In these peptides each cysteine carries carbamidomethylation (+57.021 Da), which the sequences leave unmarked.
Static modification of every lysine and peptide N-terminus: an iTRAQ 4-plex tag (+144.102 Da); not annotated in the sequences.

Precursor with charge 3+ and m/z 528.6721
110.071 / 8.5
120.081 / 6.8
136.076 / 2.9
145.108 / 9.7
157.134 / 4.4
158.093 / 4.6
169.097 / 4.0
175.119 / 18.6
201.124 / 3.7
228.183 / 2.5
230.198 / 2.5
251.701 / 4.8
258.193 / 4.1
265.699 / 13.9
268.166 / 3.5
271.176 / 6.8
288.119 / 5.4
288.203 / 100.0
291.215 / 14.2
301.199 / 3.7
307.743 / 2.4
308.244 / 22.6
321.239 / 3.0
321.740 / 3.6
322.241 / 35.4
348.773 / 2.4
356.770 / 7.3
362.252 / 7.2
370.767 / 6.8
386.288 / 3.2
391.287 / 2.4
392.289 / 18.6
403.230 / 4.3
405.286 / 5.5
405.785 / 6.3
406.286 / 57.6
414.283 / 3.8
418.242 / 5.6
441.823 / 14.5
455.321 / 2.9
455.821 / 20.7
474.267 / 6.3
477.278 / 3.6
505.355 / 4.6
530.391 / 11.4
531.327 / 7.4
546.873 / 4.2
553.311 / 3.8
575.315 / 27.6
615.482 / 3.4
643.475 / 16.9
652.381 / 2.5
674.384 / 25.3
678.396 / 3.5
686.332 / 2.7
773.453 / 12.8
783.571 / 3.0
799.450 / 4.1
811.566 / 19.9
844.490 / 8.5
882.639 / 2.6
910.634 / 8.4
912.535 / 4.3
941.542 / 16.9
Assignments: 145.108 is cleaved tag, 158.093 is y(1)-NH3+, 169.097 is internal PA, 175.119 is y(1)+, 201.124 is internal VT, 230.198 is a(1)+, 258.193 is b(1)+, 265.699 is b(2)++, 268.166 is internal PAV, 271.176 is y(2)-NH3+, 288.119 is internal TAD, 288.203 is y(2)+, 322.241 is b(3)++, 362.252 is b(4)-NH3++, 370.767 is b(4)++, 386.288 is internal KL, 403.230 is y(3)+, 406.286 is b(5)++, 455.821 is b(6)++, 474.267 is y(4)+, 505.355 is b(7)++, 530.391 is b(2)+, 546.873 is b(8)-H2O++, 575.315 is y(5)+, 615.482 is a(3)+, 643.475 is b(3)+, 674.384 is y(6)+, 773.453 is y(7)+, 783.571 is a(5)+, 811.566 is b(5)+, 844.490 is y(8)+, 882.639 is a(6)+, 910.634 is b(6)+, 941.542 is y(9)+
Candidates:
- LKLPAVVTADLR: very strong
Mods: only the fixed ones; Calculated monoisotopic mass: 1583.0014 Da; Explained intensity: 73%; Cleavages seen: 11 of 11; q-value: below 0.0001

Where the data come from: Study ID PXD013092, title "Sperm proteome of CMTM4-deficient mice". Organism(s): Mus musculus. Conditions of this sample: material: sperm; itraq mix: Cmtm4 knockout and wild type. Protein cleavage by trypsin. The measurements were made on Q Exactive.